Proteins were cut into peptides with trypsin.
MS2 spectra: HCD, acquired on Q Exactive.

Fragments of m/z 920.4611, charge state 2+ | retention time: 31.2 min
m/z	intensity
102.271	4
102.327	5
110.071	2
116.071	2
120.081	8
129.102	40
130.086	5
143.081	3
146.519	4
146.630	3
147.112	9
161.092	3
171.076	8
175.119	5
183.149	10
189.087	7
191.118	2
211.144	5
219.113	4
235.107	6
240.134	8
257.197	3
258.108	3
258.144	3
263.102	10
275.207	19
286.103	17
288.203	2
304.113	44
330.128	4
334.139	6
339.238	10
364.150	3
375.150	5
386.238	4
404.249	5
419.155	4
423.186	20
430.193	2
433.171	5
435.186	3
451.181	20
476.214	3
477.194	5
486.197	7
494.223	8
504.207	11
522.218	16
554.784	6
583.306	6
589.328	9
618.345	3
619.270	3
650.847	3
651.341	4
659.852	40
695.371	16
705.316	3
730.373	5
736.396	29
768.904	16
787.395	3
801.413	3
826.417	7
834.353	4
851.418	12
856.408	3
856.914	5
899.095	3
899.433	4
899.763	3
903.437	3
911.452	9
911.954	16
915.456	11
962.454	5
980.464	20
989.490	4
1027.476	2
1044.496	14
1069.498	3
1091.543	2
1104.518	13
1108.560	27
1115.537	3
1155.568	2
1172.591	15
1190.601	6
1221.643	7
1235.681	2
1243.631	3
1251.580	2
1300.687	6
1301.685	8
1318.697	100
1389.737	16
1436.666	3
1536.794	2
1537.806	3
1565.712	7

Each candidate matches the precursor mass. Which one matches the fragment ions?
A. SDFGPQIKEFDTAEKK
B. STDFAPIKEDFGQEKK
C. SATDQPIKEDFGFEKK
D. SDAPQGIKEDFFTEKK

It's B: STDFAPIKEDFGQEKK. Match counts for b and y ions: 6 for A, 27 for B, 6 for C and 5 for D.

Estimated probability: 99%
Peak labels: {"y1": 147.112, "y2": 275.207, "y3": 404.249, "y5": 589.328, "y6": 736.396, "y7": 851.418, "y8": 980.464, "y9": 1108.560, "y9^2+": 554.784, "y10": 1221.643, "y11": 1318.697, "y11^2+": 659.852, "y12": 1389.737, "y12^2+": 695.371, "y13": 1536.794, "y13^2+": 768.904, "y14^2+": 826.417, "b2": 189.087, "b3": 304.113, "b4": 451.181, "b5": 522.218, "b6": 619.270, "b9": 989.490, "b10": 1104.518, "b11": 1251.580, "b13": 1436.666, "b14": 1565.712, "y1-H2O": 129.102, "y1-NH3": 130.086, "y2-H2O": 257.197, "y3-H2O": 386.238, "y8-H2O": 962.454, "y9-NH3": 1091.543, "y11-H2O": 1300.687, "y11-H2O^2+": 650.847, "y11-NH3^2+": 651.341, "b2-H2O": 171.076, "b3-H2O": 286.103, "b4-H2O": 433.171, "b5-H2O": 504.207, "a2": 161.092, "a4": 423.186, "a5": 494.223, "p-H2O^2+": 911.452, "internal-PI-CO": 183.149, "internal-FA-CO": 191.118, "internal-PI": 211.144, "internal-FA": 219.113, "internal-DF-CO": 235.107, "internal-KE-H2O": 240.134, "internal-QE": 258.108, "internal-KE": 258.144, "internal-DF": 263.102, "internal-DFA": 334.139, "internal-PIK": 339.238, "internal-TDF": 364.150, "internal-TDFA": 435.186, "internal-PIKED": 583.306, "internal-PIKEDF": 730.373, "imm(F)": 120.081, "p-H2O^2+ M+1": 911.954, "y11-H2O M+1": 1301.685, "y13 M+1": 1537.806}